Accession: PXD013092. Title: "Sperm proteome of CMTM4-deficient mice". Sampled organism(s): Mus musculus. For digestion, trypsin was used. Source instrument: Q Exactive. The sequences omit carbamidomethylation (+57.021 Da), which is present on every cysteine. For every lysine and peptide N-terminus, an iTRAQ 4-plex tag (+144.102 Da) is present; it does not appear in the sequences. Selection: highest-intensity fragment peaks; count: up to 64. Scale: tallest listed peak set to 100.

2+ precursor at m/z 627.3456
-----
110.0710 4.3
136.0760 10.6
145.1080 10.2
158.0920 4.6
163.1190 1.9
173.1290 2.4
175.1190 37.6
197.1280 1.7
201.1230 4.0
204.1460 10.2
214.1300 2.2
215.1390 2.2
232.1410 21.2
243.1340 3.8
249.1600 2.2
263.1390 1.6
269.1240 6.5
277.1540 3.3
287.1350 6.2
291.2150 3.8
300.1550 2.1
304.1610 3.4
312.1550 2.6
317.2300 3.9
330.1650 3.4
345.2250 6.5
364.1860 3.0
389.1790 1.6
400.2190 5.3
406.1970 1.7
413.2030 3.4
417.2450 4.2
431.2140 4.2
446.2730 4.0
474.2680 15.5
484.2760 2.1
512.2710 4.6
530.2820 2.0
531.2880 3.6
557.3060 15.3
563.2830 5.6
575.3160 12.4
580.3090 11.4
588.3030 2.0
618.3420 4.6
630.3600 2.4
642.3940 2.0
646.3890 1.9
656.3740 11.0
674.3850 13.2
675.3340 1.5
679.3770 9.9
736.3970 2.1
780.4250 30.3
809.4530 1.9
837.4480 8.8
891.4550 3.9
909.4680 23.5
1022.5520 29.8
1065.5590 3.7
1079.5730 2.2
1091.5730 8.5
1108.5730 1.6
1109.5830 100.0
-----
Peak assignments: 175.12 y1, 304.16 y2, 417.25 y3, 580.31 y4, 679.38 y5, 780.43 y6, 909.47 y7, 1022.55 y8, 232.14 b1, 345.23 b2, 474.27 b3, 575.32 b4, 674.39 b5, 837.45 b6, 1079.57 b8, 158.09 y1-NH3, 287.14 y2-NH3, 400.22 y3-NH3, 563.28 y4-NH3, 891.46 y7-H2O, 557.31 b4-H2O, 656.37 b5-H2O, 204.15 a1, 317.23 a2, 446.27 a3, 646.39 a5, 809.45 a6, 618.34 parent-H2O++, 173.13 internal TV-CO, 201.12 internal TV, 215.14 internal LE-CO, 243.13 internal LE, 249.16 internal YL-CO, 263.14 internal VY, 277.15 internal YL, 312.16 internal ETV-H2O, 330.17 internal ETV, 364.19 internal TVY, 406.20 internal YLE, 136.08 immonium Y, 145.11 intact tag
Peptide: SLETVYLER
Chance of being right: 0.99
Mods: only the fixed ones | Theoretical neutral mass: 1252.6785 Da | Precursor mass error: -1.5 ppm | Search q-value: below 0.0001 | From protein: Protein phosphatase 1 regulatory subunit 7 (Ppp1r7, Q3UM45) | Observed mass: 1252.677 Da | Order taken from the database: none